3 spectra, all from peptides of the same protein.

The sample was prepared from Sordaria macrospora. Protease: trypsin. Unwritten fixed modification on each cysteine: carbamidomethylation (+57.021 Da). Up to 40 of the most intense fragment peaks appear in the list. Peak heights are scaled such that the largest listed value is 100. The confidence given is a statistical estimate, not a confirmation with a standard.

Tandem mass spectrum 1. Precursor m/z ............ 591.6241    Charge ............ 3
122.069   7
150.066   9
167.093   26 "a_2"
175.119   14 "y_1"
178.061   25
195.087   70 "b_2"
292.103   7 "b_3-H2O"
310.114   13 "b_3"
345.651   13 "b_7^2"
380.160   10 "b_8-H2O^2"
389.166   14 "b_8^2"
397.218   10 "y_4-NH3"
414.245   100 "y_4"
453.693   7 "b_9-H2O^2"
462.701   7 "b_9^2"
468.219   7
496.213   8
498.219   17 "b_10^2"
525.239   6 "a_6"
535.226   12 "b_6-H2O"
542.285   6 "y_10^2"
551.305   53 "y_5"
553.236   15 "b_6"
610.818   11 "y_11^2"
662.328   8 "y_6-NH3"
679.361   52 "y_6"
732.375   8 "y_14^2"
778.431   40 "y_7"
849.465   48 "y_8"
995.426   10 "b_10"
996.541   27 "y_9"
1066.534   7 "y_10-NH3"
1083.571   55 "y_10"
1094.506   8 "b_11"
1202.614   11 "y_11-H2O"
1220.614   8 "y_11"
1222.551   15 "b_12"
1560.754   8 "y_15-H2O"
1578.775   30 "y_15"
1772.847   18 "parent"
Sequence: GHDGSVHSFAVQHPAAR (confident, 99%)

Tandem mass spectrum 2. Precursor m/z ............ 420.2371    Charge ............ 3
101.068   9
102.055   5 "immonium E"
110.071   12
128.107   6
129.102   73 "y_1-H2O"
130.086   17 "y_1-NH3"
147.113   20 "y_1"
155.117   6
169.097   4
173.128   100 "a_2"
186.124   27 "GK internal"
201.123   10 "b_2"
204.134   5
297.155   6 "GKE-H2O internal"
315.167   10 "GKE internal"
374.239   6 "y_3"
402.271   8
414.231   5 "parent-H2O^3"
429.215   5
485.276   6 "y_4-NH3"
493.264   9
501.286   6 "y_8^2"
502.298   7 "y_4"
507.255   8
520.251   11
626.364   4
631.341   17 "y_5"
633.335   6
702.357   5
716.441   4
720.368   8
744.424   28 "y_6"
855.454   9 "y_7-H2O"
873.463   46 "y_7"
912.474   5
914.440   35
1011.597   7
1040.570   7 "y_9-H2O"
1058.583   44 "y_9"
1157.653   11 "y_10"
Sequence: TVGKELEQNLK (confident, 99%)

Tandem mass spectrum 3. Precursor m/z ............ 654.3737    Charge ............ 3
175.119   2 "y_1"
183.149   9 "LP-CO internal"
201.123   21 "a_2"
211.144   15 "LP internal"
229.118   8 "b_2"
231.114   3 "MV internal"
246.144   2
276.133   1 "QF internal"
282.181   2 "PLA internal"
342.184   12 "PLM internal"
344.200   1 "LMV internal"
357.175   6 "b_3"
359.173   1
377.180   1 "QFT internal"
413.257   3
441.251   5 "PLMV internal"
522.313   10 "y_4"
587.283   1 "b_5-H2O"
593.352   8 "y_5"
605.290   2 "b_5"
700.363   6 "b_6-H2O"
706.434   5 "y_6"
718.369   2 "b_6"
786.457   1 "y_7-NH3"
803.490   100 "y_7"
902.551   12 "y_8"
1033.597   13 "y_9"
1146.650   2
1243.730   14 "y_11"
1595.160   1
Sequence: DLQFTLPLMVPLAPHIR (confident, 99%)

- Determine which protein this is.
  Uncharacterized protein (SMACR_04066, A0A8S8ZYB1).